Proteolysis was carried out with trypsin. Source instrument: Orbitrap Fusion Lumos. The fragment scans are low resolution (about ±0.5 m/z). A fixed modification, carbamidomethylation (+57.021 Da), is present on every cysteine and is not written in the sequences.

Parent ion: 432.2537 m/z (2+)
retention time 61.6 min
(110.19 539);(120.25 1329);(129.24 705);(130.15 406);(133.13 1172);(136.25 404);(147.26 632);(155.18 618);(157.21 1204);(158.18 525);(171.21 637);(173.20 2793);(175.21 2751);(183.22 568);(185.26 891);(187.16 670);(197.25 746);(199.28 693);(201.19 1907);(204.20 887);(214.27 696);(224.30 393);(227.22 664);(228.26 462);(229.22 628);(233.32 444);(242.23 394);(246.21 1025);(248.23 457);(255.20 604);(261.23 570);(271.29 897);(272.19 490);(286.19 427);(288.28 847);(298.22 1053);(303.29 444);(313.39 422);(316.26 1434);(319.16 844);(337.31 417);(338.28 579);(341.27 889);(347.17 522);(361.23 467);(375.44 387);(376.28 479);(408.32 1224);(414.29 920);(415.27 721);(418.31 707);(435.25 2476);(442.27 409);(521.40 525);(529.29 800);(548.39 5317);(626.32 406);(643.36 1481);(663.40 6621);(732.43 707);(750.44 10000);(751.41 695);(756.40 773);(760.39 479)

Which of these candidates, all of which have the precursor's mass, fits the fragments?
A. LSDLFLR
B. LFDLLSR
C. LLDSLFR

(A)

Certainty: good, 90%
Not ruled out: ISDLFLR [speculative, 5%]
Peak assignments under the best match:
120.25,imm F
157.21,y1-H2O
173.20,a2
175.21,y1
183.22,b2-H2O
201.19,b2
271.29,y2-NH3
288.28,y2
298.22,b3-H2O
316.26,b3
418.31,y3-NH3
435.25,y3
548.39,y4
663.40,y5
732.43,y6-H2O
750.44,y6
751.41,y6+i